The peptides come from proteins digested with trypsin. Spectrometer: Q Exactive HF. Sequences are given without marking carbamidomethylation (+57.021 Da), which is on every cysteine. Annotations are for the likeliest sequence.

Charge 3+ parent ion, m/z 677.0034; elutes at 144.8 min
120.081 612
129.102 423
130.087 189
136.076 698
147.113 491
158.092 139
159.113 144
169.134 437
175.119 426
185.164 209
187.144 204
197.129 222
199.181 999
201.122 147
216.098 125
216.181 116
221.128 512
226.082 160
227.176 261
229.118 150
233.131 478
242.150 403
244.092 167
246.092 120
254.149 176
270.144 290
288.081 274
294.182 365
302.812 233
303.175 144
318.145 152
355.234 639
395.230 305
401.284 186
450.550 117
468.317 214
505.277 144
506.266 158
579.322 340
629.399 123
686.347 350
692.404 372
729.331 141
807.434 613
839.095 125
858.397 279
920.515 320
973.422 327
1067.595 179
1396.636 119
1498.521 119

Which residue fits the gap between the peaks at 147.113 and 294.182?
Difference 147.069, in line with phenylalanine (F) (residue mass 147.068).

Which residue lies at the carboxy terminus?
Lysine, i.e. K.

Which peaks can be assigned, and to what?
120.081 is F immonium, 129.102 is y1-18, 130.087 is y1-17, 136.076 is Y immonium, 147.113 is y1, 199.181 is a2, 201.122 is LD-28 internal, 216.098 is NE-28 internal, 226.082 is NE-18 internal, 227.176 is b2, 229.118 is LD internal, 242.150 is IQ internal, 244.092 is NE internal, 246.092 is MN internal, 288.081 is DGD internal, 294.182 is y2, 355.234 is b3, 395.230 is y3, 468.317 is b4, 505.277 is y4-18, 506.266 is y4-17, 686.347 is y5, 858.397 is y7, 973.422 is y8

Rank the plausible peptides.
LIQLMNETLDGDYQTFK (99%)
Probably co-isolated: VSTFLDIYIQR, charge 2, m/z 677.87; its peaks: 175.119 is y1, 303.175 is y2, 579.322 is y4, 692.404 is y5, 807.434 is y6, 920.515 is y7, 1067.595 is y8